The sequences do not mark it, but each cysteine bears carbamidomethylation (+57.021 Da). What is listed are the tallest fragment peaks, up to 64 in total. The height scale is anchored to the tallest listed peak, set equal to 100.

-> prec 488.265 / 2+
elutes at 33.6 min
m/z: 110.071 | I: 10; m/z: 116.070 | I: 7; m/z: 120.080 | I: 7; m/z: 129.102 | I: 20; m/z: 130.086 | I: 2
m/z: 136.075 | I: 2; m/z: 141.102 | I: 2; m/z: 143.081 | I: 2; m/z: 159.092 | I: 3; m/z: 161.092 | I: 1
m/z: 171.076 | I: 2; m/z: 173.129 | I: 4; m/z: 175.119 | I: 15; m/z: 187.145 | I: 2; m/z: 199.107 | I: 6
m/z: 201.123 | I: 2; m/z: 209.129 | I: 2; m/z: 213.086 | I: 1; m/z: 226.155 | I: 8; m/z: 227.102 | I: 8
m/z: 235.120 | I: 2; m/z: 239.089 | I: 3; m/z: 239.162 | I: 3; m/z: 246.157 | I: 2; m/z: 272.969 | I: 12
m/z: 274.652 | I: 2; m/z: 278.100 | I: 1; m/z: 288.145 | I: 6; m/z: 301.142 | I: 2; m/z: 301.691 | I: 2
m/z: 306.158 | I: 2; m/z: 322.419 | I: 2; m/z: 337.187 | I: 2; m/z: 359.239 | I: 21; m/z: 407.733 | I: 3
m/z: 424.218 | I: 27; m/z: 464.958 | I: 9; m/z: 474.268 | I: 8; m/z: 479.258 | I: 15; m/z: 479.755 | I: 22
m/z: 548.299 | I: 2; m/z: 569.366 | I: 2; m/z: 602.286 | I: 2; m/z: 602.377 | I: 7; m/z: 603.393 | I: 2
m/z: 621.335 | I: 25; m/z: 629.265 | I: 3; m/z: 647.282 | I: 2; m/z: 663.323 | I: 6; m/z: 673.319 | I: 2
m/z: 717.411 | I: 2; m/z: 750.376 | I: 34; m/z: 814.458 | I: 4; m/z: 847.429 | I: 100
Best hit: KPEFDIAR [99%]
Modifications: none | Elemental formula: C44H70N12O13 | Species: Homo sapiens | Precursor neutral mass: 974.515 Da | Residues the ladder does not order: none
Assigned peaks:
847.429 y7
750.376 y6
424.218 y7^2+
621.335 y5
479.755 precursor-17^2+
359.239 y3
479.258 precursor-18^2+
175.119 y1
226.155 b2
474.268 y4
227.102 PE internal
120.080 immonium F
199.107 PE-28 internal
673.319 PEFDIA internal
246.157 y2
209.129 b2-17
337.187 b3-18

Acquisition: Sample species: Homo sapiens. Digested with trypsin. The data were collected using HCD fragmentation.